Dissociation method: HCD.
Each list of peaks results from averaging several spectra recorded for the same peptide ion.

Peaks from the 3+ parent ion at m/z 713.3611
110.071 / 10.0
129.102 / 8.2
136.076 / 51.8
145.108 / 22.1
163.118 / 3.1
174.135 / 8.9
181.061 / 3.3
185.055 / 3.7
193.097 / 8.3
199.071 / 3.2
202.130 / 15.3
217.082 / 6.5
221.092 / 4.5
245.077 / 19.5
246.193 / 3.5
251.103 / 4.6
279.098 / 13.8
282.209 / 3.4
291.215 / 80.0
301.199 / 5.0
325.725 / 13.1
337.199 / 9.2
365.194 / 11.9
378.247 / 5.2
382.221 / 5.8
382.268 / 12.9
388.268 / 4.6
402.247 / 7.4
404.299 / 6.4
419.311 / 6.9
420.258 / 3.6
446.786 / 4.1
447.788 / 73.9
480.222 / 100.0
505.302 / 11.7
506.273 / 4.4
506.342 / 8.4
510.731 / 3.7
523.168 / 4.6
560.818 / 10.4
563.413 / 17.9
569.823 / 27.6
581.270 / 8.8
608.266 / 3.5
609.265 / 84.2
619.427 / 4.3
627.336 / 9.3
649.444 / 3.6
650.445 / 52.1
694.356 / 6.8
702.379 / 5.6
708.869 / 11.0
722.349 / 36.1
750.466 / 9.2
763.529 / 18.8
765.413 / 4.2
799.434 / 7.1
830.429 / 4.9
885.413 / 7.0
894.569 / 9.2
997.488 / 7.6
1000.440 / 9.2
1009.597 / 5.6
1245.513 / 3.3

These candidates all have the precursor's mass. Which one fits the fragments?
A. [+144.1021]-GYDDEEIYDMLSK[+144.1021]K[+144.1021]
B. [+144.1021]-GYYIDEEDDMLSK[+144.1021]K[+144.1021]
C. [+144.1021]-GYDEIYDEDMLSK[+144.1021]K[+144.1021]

C
Match counts for b and y ions: 14 for A, 15 for B and 22 for C.

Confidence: 0.99
Peak identities: 136.08 Imm-Y | 145.11 intact tag | 174.14 a1 | 202.13 b1 | 217.08 int DE-CO | 245.08 int DE | 251.10 int YD-CO | 279.10 int YD | 282.21 y2^2+ | 291.22 y1 | 325.73 y3^2+ | 337.20 a2 | 365.19 b2 | 382.27 y4^2+ | 447.79 y5^2+ | 480.22 b3 | 505.30 y6^2+ | 523.17 int YDED | 560.82 y7-H2O^2+ | 563.41 y2 | 569.82 y7^2+ | 581.27 a4 | 609.27 b4 | 627.34 y8^2+ | 650.45 y3 | 694.36 a5 | 708.87 y9^2+ | 722.35 b5 | 763.53 y4 | 765.41 y10^2+ | 885.41 b6 | 894.57 y5 | 1000.44 b7 | 1009.60 y6